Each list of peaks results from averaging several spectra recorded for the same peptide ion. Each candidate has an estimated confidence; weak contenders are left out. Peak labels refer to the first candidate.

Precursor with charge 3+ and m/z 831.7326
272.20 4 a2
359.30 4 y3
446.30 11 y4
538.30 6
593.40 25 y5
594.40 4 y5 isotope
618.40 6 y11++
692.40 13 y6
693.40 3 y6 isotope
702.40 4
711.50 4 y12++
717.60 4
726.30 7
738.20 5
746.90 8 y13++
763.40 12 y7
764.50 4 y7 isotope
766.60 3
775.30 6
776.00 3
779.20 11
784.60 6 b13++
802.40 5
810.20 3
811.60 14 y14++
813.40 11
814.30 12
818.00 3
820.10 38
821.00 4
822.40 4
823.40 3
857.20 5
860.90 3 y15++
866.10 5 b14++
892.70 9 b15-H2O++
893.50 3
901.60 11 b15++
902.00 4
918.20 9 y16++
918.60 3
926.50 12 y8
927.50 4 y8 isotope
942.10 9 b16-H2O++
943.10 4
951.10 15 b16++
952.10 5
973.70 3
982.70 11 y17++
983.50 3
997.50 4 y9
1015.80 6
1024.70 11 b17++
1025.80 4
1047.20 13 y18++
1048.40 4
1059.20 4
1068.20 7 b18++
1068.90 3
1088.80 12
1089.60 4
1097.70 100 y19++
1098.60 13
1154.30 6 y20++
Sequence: WLTEENVEAWHTAYAVFSPSR, 99%
Molecular formula: C115H161N29O34 | Monoisotopic mass: 2492.1761 Da | Explained intensity: 62% | Cleavages seen: 17 of 20 | Taxon: Rattus norvegicus | Stretches of unproven order: H11-T12, P19-R21

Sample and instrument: The sample was prepared from Rattus norvegicus. Fragmentation was carried out by CID. Fragment masses are of low resolution, good to about 0.5 m/z.